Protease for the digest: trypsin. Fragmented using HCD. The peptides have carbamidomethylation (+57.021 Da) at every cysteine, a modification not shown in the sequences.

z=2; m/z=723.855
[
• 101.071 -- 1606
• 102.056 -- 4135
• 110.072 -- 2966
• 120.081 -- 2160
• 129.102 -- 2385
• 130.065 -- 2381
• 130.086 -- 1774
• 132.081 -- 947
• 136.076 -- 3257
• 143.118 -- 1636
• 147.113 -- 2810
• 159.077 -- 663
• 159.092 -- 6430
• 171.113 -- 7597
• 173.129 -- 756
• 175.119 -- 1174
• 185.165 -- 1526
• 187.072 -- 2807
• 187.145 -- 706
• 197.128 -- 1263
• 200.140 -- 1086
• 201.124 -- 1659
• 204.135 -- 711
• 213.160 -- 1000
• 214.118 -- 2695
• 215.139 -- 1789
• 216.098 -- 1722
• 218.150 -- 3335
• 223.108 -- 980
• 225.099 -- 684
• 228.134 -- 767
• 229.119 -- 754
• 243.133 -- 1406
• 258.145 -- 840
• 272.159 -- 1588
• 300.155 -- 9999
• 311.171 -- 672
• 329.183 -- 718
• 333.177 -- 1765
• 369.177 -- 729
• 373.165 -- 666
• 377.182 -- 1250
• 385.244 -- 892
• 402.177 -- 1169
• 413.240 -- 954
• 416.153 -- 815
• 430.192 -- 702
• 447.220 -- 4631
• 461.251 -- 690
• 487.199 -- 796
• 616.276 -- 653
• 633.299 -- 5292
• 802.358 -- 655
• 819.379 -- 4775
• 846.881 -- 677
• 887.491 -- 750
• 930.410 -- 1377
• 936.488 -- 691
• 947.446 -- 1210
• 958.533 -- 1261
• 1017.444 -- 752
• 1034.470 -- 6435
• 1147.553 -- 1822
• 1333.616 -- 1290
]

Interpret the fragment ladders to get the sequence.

At charge 2+, a precursor m/z of 723.855 gives a neutral mass of 1445.695 Da.

y ions in order from the C-terminus, measured from water plus a proton (19.018):
y1 147.113: +128.095 = K
y2 218.150: +71.037 = A
y3 333.177: +115.027 = D
y4 447.220: +114.043 = N
y5 633.299: +186.079 = W
y6 819.379: +186.080 = W
y7 947.446: +128.067 = Q
y8 1034.470: +87.024 = S
y9 1147.553: +113.083 = L/I
y? 1333.616: +186.063 = a mass that would fit W, or A + D, or E + G
From the final y ion to the full peptide (MH+): 113.09 = L/I

Take a proton (1.007) as the start and read the b series from the N-terminus:
b2 171.113: +170.106 = a mass that would fit A + V, or G + L/I
b3 300.155: +129.042 = E
b4 413.240: +113.085 = L/I

Between the cleavages of b 171.113 and y 1333.616, by the precursor mass: 57.02 = G

The peptide assignment is LGELSQWWNDAK, for which the calculated mass is 1445.694 Da. The ladders do not distinguish L from I.

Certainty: 99%
Fragment matches: y1 at 147.113, y2 at 218.150, y3 at 333.177, y4 at 447.220, y5 at 633.299, y6 at 819.379, y7 at 947.446, y8 at 1034.470, y9 at 1147.553, y11 at 1333.616, b2 at 171.113, b3 at 300.155, b4 at 413.240, y1-18 at 129.102, y1-17 at 130.086, y2-18 at 200.140, y2-17 at 201.124, y4-17 at 430.192, y5-17 at 616.276, y6-17 at 802.358, y7-17 at 930.410, y8-17 at 1017.444, a2 at 143.118, a3 at 272.159, a4 at 385.244, internal GE-28 at 159.077, internal GE at 187.072, internal EL-28 at 215.139, internal SQ at 216.098, internal EL at 243.133, internal LSQ-18 at 311.171, internal LSQ at 329.183, internal WW at 373.165, internal SQW at 402.177, internal WND at 416.153, immonium Q at 101.071, immonium E at 102.056, immonium W at 159.092